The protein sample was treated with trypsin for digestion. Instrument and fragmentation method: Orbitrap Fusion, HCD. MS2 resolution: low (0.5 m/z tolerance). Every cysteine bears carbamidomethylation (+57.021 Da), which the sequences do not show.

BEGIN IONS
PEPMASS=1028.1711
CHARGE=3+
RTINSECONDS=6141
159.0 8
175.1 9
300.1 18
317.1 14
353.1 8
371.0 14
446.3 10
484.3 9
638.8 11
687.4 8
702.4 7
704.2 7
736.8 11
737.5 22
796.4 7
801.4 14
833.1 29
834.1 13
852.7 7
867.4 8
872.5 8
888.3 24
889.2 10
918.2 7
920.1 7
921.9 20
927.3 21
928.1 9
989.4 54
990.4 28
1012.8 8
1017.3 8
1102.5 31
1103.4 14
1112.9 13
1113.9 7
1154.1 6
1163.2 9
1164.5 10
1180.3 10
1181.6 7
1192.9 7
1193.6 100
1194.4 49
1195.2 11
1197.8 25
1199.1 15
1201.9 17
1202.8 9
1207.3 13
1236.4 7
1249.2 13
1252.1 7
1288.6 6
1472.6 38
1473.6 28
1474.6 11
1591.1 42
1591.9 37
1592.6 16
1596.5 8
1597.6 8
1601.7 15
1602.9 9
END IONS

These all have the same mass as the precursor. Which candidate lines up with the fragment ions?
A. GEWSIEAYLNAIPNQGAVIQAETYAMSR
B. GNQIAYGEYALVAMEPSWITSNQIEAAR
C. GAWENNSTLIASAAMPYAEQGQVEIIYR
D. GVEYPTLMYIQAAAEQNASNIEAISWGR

B (GNQIAYGEYALVAMEPSWITSNQIEAAR). The b and y ions that match come to 5 for A, 19 for B, 2 for C and 1 for D.

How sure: 0.99
Ions assigned:
m/z 989.4: y9+
m/z 1472.6: y13+
m/z 1102.5: y10+
m/z 833.1: b8+
m/z 1473.6: y13+ isotope
m/z 990.4: y9+ isotope
m/z 888.3: y8+
m/z 300.1: b3+ or y3-NH3+
m/z 1592.6: b15-H2O+
m/z 1601.7: y14+
m/z 1103.4: y10+ isotope
m/z 801.4: y7+ or y14++
m/z 317.1: y3+
m/z 834.1: b8+ isotope
m/z 736.8: y13++
m/z 889.2: y8+ isotope
m/z 1180.3: b11+
m/z 446.3: y4+
m/z 175.1: y1+
m/z 484.3: b5+
m/z 687.4: y6+
m/z 867.4: y15++
m/z 704.2: b7+
m/z 1288.6: y11+